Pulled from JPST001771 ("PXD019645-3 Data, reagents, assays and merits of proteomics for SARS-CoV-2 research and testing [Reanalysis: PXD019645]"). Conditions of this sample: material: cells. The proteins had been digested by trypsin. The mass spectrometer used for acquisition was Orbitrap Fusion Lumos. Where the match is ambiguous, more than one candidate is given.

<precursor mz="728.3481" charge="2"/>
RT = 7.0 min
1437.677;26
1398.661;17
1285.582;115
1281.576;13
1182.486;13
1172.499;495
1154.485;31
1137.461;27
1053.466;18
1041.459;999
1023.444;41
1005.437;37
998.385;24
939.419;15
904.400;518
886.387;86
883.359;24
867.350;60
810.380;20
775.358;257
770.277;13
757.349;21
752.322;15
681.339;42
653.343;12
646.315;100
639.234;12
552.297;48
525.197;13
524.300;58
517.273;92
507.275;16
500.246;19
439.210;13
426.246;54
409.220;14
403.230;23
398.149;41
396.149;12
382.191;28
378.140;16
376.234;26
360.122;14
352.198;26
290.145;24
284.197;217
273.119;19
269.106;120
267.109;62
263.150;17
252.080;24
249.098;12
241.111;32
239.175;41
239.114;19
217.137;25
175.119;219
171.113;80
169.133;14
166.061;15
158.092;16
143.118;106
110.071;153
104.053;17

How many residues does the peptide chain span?
Number of residues: 12.

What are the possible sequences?
GLIMHEEENLDR
Conf.: 0.99

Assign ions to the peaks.
104.053 is imm M, 110.071 is imm H, 143.118 is a2+, 158.092 is y1-NH3+, 171.113 is b2+, 175.119 is y1+, 239.114 is int HE-CO, 241.111 is int MH-CO, 249.098 is int HE-H2O, 267.109 is int HE, 269.106 is int MH, 273.119 is y2-NH3+, 284.197 is b3+, 290.145 is y2+, 378.140 is int HEE-H2O, 382.191 is int IMH, 396.149 is int HEE, 398.149 is int MHE, 403.230 is y3+, 500.246 is y4-NH3+, 517.273 is y4+, 524.300 is a5+, 525.197 is int HEEE, 552.297 is b5+, 646.315 is y5+, 653.343 is a6+, 681.339 is b6+, 757.349 is y6-H2O+, 775.358 is y6+, 810.380 is b7+, 886.387 is y7-H2O+, 904.400 is y7+, 939.419 is b8+, 1023.444 is y8-H2O+, 1041.459 is y8+, 1053.466 is b9+, 1154.485 is y9-H2O+, 1172.499 is y9+, 1281.576 is b11+, 1285.582 is y10+, 1398.661 is y11+